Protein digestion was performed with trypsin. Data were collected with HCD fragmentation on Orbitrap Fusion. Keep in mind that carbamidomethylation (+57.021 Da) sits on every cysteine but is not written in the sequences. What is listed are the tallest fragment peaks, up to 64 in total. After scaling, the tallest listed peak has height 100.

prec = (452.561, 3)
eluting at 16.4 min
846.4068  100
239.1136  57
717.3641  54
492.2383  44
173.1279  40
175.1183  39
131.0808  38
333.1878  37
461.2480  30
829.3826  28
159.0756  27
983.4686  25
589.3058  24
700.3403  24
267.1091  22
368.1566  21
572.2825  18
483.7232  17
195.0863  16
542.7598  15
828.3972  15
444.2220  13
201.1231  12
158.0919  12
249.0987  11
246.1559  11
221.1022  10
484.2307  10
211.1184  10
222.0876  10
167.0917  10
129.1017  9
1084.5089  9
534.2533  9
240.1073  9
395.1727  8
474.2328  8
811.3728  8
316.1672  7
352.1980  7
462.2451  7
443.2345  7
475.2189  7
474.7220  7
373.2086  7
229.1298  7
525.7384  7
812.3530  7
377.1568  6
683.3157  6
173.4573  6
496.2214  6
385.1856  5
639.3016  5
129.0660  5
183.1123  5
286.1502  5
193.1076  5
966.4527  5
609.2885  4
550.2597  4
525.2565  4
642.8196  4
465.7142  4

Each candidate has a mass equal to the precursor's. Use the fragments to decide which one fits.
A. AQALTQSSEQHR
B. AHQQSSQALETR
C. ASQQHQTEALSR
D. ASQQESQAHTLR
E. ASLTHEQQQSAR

E. The matched b and y ions number 2 for A, 2 for B, 3 for C, 3 for D and 15 for E.

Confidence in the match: high, 99%
Fragment annotation:
ion	m/z
a(2)	131.0808
y(1)-NH3	158.0919
b(2)	159.0756
SL-CO internal	173.1279
y(1)	175.1183
SL-H2O internal	183.1123
SL internal	201.1231
TH-CO internal	211.1184
TH-H2O internal	221.1022
y(2)-NH3	229.1298
TH internal	239.1136
y(2)	246.1559
HE-H2O internal	249.0987
HE internal	267.1091
y(5)-H2O++	286.1502
y(3)	333.1878
LTH internal	352.1980
THE internal	368.1566
b(4)	373.2086
QQQ internal	385.1856
y(4)-H2O	443.2345
y(4)-NH3	444.2220
y(4)	461.2480
y(8)-NH3++	483.7232
y(8)++	492.2383
y(9)-NH3++	534.2533
y(9)++	542.7598
y(5)-NH3	572.2825
y(5)	589.3058
b(6)	639.3016
y(11)++	642.8196
y(6)-NH3	700.3403
y(6)	717.3641
y(7)-H2O	828.3972
y(7)-NH3	829.3826
y(7)	846.4068
y(8)	983.4686
y(9)	1084.5089